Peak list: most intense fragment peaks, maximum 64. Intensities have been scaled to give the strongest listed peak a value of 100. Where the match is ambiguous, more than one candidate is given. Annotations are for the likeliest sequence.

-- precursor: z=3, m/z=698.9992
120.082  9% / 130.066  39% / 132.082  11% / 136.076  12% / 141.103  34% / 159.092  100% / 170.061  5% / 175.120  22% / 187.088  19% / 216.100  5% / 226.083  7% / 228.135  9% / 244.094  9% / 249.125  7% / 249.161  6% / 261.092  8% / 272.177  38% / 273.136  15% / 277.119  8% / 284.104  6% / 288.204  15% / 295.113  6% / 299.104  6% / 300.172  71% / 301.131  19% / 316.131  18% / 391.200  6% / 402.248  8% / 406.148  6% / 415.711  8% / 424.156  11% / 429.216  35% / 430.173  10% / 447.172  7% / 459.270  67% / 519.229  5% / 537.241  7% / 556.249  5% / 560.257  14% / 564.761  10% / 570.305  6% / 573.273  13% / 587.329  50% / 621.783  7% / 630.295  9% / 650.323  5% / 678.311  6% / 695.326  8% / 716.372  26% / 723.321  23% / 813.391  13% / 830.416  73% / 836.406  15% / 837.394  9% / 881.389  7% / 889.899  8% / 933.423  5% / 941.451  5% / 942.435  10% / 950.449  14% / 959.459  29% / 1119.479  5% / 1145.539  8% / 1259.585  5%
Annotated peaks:
immonium Y	136.076
immonium W	159.092
y1+	175.120
int. EN-CO	216.100
int. EN-H2O	226.083
int. IN	228.135
int. EN	244.094
int. EM	261.092
a2+	272.177
int. NW-CO	273.136
y2+	288.204
int. MY	295.113
b2+	300.172
int. NW	301.131
int. WE	316.131
int. YIN	391.200
y3+	402.248
int. EMY-H2O	406.148
y7++	415.711
int. EMY	424.156
b3+	429.216
int. NWE	430.173
int. WEM	447.172
y4+	459.270
int. EMYI	537.241
b4+	560.257
y9-NH3++	564.761
y5-NH3+	570.305
y9++	573.273
y5+	587.329
y10-NH3++	621.783
y10++	630.295
a5+	695.326
y6+	716.372
b5+	723.321
y7-NH3+	813.391
y7+	830.416
b6+	836.406
y14-NH3++	889.899
b7-NH3+	933.423
y8-H2O+	941.451
y8-NH3+	942.435
b7+	950.449
y8+	959.459
y9+	1145.539
y10+	1259.585
Sequence: LWEMYINWENEQGNLR (99%)
Mods: none
Formula: C94H135N25O28S
Share of listed intensity explained: 82%
Taxon: Homo sapiens
Order not fixed by the main ion series: L1-W2

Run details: The sample originates from Homo sapiens. Digest: trypsin. Peptides were fragmented with HCD.